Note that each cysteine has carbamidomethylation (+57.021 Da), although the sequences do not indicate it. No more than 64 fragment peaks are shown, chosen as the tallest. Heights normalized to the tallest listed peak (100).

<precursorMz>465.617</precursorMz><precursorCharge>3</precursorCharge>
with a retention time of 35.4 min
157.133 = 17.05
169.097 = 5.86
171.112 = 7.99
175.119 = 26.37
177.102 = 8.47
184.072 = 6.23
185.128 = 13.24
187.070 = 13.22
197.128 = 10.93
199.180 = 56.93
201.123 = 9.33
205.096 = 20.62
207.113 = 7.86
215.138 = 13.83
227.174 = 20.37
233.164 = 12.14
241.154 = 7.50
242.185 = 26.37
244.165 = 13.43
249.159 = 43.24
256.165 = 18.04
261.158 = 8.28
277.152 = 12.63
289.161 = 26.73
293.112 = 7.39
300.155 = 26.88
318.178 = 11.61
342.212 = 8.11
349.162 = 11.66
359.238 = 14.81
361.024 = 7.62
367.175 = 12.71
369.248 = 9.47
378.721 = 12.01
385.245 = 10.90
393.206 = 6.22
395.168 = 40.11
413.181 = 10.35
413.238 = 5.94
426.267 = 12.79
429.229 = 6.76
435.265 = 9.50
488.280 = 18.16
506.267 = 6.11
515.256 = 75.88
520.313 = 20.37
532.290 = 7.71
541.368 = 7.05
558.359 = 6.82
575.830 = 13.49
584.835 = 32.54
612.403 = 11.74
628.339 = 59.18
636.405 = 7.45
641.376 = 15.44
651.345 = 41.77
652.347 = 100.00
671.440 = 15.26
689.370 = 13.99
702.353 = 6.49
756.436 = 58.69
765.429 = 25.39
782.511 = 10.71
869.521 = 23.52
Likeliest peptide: ILEGLLKLPENR
Confidence: 0.99
Alternative assignments: none in contention
Modifications: none | Monoisotopic mass: 1393.8293 Da | Explained intensity: 41% | Precursor neutral mass: 1393.829 Da | Stretches of unproven order: P9-E10
Annotation: {"175.119": "y1", "199.180": "a2", "227.174": "b2", "289.161": "y2", "300.155": "int(LEG)", "378.721": "y6 2+", "385.245": "a4", "413.238": "b4", "435.265": "y7 2+", "515.256": "y4", "520.313": "y9 2+", "575.830": "y10-H2O 2+", "584.835": "y10 2+", "628.339": "y5", "641.376": "y11 2+", "756.436": "y6", "869.521": "y7"}
Likely also present: FGLALALKP, charge 2, m/z 465.29; its peaks: b2 205.096, y2 244.165, b3 318.178, y5 541.368, y6 612.403, y8 782.511

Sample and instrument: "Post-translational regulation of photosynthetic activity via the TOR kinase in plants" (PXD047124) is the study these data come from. Biological source: Nicotiana benthamiana. Conditions of this sample: material: leaf; treatment: biotin labelling; extract: streptavidin enrichment of biotinylated proteins. Proteolysis was carried out with trypsin. The measurements used Q Exactive as the mass spectrometer and HCD for fragmentation.